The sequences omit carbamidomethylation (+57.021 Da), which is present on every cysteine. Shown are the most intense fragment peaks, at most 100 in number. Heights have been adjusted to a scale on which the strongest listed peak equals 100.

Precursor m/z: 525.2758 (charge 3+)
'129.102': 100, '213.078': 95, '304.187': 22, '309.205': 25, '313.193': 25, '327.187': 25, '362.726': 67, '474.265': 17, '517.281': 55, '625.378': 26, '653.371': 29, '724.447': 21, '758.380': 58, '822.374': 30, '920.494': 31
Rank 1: RKAPEAVSNM[Oxidation]GAQAK
Certainty: 0.60
Peak assignments: y1-H2O (129.102), b6(2+) (327.187), y5 (474.265), a6 (625.378), b6 (653.371), y8-CH4SO (758.380), y8 (822.374)

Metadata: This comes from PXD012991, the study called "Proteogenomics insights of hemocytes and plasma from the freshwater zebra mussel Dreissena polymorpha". The sample analysed here came from Dreissena polymorpha. The sample was digested using trypsin. Instrument = Q Exactive.